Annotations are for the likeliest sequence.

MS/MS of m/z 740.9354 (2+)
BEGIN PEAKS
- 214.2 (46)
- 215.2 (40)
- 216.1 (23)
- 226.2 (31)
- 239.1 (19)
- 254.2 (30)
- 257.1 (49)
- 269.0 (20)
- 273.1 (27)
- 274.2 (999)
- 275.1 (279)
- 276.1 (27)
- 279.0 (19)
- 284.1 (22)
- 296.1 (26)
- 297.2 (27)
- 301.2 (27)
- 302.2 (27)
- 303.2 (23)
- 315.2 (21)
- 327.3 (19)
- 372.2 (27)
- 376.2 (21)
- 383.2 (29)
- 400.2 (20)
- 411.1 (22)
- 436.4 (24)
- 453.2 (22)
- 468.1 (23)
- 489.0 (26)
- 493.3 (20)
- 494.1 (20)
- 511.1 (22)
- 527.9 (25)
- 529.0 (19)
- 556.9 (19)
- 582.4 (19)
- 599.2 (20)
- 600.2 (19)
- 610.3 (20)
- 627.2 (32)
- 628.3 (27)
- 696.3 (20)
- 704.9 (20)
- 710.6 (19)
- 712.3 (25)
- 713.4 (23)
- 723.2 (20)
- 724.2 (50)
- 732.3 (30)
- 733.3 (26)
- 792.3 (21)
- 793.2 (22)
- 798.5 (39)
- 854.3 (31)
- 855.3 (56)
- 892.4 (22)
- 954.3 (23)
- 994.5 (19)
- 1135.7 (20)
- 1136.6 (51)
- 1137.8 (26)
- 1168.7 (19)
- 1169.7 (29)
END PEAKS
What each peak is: 214.2 -> b2+; 257.1 -> y2-NH3+; 274.2 -> y2+; 296.1 -> b3-NH3+; 383.2 -> b4-NH3+; 400.2 -> b4+; 511.1 -> b5-NH3+; 599.2 -> a6+; 627.2 -> b6+; 854.3 -> y8+
Potential peptides:
1) GRVSQVLGPVVDVR [99%]
Formula: C64H113N21O19
Calculated mass: 1479.8522 Da
Precursor mass error: +2.8 ppm
Bond coverage: 4 of 13
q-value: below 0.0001
From protein: ATP synthase subunit beta (atpD, P37809)
Organism: Bacillus subtilis
Measured neutral mass: 1479.856 Da

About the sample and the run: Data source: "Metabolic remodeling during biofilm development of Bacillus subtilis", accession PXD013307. Sample: Bacillus subtilis subsp. subtilis NCIB 3610 = ATCC 6051 = DSM 10. The sample: strain: NCIB 3610; material: pellicle biofilm cells; time: 28 h. Proteins were cut into peptides with trypsin. The data were collected using HCD fragmentation. Fragments were measured at unit resolution, so match them within 0.5 m/z.